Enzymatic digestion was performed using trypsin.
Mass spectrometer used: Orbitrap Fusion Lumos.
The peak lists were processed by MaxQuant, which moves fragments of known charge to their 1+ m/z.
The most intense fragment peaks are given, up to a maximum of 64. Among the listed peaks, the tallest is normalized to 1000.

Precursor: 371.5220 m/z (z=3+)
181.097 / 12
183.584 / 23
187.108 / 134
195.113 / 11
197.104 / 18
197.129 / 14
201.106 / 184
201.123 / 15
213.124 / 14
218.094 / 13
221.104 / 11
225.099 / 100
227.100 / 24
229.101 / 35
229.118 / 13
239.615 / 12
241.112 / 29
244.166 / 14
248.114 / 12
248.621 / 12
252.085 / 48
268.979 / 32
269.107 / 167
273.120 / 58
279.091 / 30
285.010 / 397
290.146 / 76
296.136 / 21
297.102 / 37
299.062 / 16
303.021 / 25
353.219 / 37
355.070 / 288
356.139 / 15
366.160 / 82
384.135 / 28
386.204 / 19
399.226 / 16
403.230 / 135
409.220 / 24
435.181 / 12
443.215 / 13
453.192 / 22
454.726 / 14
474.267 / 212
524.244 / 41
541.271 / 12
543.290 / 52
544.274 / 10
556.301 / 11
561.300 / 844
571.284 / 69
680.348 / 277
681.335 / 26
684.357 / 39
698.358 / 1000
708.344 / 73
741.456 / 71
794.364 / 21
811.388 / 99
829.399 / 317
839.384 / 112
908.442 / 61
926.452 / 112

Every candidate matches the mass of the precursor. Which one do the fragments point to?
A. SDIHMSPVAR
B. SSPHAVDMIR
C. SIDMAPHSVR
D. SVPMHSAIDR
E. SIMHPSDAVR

The peptide is SVPMHSAIDR (D). b and y ion matches: 0 for A, 1 for B, 2 for C, 8 for D and 2 for E.

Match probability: 99%
Marked peaks:
- 187.108: b2
- 197.104: internal-HS-CO
- 197.129: internal-VP
- 201.106: internal-PM-CO
- 201.123: internal-ID-CO
- 225.099: internal-HS
- 229.101: internal-PM
- 229.118: internal-ID
- 241.112: internal-MH-CO
- 269.107: internal-MH
- 273.120: y2-NH3
- 290.146: y2
- 296.136: internal-HSA
- 356.139: internal-MHS
- 366.160: internal-PMH
- 386.204: y3-NH3
- 403.230: y3
- 409.220: internal-HSAI
- 453.192: internal-PMHS
- 454.726: y8-H2O++
- 474.267: y4
- 543.290: y5-H2O
- 544.274: y5-NH3
- 561.300: y5
- 680.348: y6-H2O
- 681.335: y6-NH3
- 698.358: y6
- 811.388: y7-H2O
- 829.399: y7
- 908.442: y8-H2O
- 926.452: y8